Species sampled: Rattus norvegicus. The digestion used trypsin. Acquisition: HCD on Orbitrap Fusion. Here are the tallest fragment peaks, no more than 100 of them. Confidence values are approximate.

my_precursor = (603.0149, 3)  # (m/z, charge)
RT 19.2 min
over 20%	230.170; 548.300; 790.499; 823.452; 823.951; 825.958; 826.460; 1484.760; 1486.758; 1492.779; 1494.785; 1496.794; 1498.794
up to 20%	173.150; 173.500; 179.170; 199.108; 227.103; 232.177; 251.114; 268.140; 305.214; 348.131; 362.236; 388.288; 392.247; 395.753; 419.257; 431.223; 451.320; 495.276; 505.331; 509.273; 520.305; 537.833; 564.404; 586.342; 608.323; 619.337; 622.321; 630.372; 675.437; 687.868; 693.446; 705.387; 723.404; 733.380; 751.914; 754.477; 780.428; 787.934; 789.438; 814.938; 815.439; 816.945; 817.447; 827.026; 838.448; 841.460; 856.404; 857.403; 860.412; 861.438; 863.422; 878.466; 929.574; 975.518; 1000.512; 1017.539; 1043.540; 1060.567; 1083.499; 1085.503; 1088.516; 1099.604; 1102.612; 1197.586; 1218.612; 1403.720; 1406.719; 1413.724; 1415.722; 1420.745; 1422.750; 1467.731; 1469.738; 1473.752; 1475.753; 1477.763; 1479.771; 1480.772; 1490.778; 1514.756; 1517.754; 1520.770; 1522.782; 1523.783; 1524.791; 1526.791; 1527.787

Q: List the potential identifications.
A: [TMTpro]-GGEANQRPELK[TMTpro] 99%

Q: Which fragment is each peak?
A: y4 (790.50), b3 (548.30), b7++ (509.27), y2 (564.40), y1 (451.32), b4 (619.34), b5 (733.38), whole tag (305.21), b9++ (622.32), y8++ (630.37), b1 (362.24), a3 (520.31), b2 (419.26), y3 (693.45), y4++ (395.75), b7 (1017.54), y10++ (723.40), b6 (861.44), b7-NH3 (1000.51), y5-NH3 (929.57), y7-NH3++ (586.34), a5 (705.39), y6++ (537.83), y3-H2O (675.44)

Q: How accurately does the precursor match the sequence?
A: theoretical_mz=603.0154; error=-0.9 ppm.

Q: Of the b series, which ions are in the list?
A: b1, b2, b3, b4, b5, b6, b7 and b9.